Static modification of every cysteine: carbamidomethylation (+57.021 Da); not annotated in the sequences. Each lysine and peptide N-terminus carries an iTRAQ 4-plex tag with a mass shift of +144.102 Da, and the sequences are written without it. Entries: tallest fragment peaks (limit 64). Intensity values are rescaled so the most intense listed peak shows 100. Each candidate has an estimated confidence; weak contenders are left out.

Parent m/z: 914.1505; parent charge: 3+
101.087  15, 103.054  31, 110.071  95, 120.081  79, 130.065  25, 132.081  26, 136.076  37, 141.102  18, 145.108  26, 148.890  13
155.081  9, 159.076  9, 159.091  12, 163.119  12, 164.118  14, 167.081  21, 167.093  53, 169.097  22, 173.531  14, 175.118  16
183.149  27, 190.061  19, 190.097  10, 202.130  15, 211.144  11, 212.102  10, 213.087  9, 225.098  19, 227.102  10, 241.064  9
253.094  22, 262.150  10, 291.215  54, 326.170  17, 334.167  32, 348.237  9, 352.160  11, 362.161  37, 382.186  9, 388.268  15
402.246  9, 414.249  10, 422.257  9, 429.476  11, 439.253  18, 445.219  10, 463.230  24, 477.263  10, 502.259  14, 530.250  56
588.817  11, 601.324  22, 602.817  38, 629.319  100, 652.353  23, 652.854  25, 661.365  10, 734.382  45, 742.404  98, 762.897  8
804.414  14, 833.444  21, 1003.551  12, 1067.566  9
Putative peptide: GCPAVLPIDHVYGTLGIVGATTTQR, very high
Mods: only the fixed ones; Theoretical neutral mass: 2739.4500 Da; Share of listed intensity explained: 61%; Measured neutral mass: 2739.430 Da; Order not shown by the fragments: P3-A4, P7-D9, Y12-L15, G16-I17, G19-Q24
Matched peaks: {"175.118": "y(1)", "734.382": "y(7)", "833.444": "y(8)", "1003.551": "y(10)", "202.130": "b(1)", "362.161": "b(2)", "530.250": "b(4)", "629.319": "b(5)", "742.404": "b(6)", "1067.566": "b(9)", "602.817": "b(10)++", "652.353": "b(11)++", "334.167": "a(2)", "502.259": "a(4)", "601.324": "a(5)", "141.102": "internal PA-CO", "159.076": "internal GT", "169.097": "internal PA", "183.149": "internal LP-CO", "211.144": "internal LP", "225.098": "internal DH-CO", "253.094": "internal DH", "326.170": "internal PID", "352.160": "internal DHV", "439.253": "internal LPID", "463.230": "internal PIDH", "110.071": "immonium H", "136.076": "immonium Y", "145.108": "intact tag", "652.854": "b(11)++ isotope"}

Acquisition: Sample from Homo sapiens. Sample conditions: material: brain vessel tissue; groups in itraq mix: control and three intracranial aneurysm subgroups (pooled). The proteins were cleaved with trypsin. The fragmentation method was HCD, and the measurements were made on LTQ Orbitrap.